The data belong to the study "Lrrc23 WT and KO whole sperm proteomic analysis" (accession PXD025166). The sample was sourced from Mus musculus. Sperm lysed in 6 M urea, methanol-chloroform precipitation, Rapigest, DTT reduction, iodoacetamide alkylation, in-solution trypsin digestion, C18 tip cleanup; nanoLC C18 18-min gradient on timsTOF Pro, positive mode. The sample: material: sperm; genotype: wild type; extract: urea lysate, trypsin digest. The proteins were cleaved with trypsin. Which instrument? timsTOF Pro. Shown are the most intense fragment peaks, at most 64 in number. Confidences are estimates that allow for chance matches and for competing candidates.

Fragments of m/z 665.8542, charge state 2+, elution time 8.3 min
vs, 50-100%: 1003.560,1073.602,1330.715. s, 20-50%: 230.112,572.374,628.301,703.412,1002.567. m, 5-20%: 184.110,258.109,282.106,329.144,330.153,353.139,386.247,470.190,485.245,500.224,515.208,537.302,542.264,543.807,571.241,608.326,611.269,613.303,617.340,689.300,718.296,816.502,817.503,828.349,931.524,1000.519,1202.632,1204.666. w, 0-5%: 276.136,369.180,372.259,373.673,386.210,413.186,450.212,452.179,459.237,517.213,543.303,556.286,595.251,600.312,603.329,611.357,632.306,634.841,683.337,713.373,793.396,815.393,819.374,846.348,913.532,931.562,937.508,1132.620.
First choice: [Carbamidomethyl]-AEAADLMSLKPK (prob. 65%); or AE[Carbamidomethyl]AADLMSLKPK (prob. 10%)
The site of the modification is ambiguous.
Precursor neutral mass: 1329.694 Da
Assignments under the best match:
a2 230.112
b2 258.109
b3 329.144
y3 372.259
b5 515.208
y10++ 537.302
y5 572.374
b6 628.301
y6 703.412
y7 816.502
y7 M+1 817.503
b8-H2O 828.349
y8-H2O 913.532
y8 931.524
y9 1002.567
y10 1073.602
y11 1202.632